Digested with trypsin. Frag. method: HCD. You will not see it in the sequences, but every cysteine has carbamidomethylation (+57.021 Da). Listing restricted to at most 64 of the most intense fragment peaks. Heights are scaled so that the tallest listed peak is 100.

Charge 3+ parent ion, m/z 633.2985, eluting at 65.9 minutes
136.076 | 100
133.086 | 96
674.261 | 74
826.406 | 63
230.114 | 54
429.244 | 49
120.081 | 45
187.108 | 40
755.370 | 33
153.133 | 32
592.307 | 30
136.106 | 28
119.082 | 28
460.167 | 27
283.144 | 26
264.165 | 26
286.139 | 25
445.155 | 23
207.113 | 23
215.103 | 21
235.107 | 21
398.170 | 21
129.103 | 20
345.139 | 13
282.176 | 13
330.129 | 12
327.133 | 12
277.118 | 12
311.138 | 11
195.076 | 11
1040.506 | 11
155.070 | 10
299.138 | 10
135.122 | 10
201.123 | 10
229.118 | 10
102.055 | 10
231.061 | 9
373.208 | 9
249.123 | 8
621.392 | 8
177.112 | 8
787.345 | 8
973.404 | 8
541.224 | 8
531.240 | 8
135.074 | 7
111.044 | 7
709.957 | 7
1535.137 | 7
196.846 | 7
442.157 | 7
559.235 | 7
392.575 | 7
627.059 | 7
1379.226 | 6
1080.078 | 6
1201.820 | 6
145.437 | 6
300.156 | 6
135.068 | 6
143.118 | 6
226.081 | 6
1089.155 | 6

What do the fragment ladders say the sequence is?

A precursor at m/z 633.2985 with charge 3+ means a neutral mass of 1896.874 Da.

y ladder from the C-terminus, baseline water + proton = 19.018:
y1 153.133: +134.115 = K(+6.02)
y2 282.176: +129.043 = E
y3 429.244: +147.068 = F
y4 592.307: +163.063 = Y
y5 755.370: +163.063 = Y
y6 826.406: +71.036 = A
y8 1040.506: +214.100 = a gap, perhaps D + V
Gap from the last y ion to MH+: 857.37 = a gap (residues unknown)

The b-ion series, read from the N-terminus, with a start of 1.007 (one proton):
b2 230.114: +229.107 = a gap, perhaps Q + T
b3 345.139: +115.025 = D
b4 460.167: +115.028 = D
b5 559.235: +99.068 = V
b6 674.261: +115.026 = D
b7 787.345: +113.084 = L/I
b9 973.404: +186.059 = a gap, perhaps A + D, or E + G

Between the cleavages of b 787.345 and y 1040.506, by the precursor mass: 71.04 = A
Between the cleavages of b 973.404 and y 1040.506, by the precursor mass: 115.02 = D
Between the cleavages of b 973.404 and y 826.406, by the precursor mass: 99.08 = V

Reading, N- to C-terminus: (229.107 Da)DDVDLADVAYYFEK(+6.02) (unresolved stretches are given as masses). Each L may be isoleucine.

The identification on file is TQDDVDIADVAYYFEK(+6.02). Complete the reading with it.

TQ weighs 229.106, for the gap of 229.107.
The peptide's calculated mass is 1896.872 Da.

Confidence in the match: firm, 99%
Fragment matches: 136.076 is Imm-Y, 674.261 is b6, 826.406 is y6, 230.114 is b2, 429.244 is y3, 120.081 is Imm-F, 187.108 is int(DV-CO), 755.370 is y5, 153.133 is y1, 592.307 is y4, 136.106 is y1-NH3, 460.167 is b4, 283.144 is int(YF-CO), 264.165 is y2-H2O, 286.139 is int(ADV), 445.155 is int(DDVD), 207.113 is int(AY-CO), 215.103 is int(DV), 235.107 is int(AY), 398.170 is int(AYY), 345.139 is b3, 282.176 is y2, 330.129 is int(DDV), 327.133 is b3-H2O, 277.118 is int(FE), 311.138 is int(YF), 1040.506 is y8, 135.122 is y1-H2O, 201.123 is int(DI-CO), 229.118 is int(DI), 102.055 is Imm-E, 231.061 is int(DD), 249.123 is int(FE-CO), 787.345 is b7, 973.404 is b9, 541.224 is b5-H2O, 531.240 is a5, 442.157 is b4-H2O, 559.235 is b5, 300.156 is int(DIA)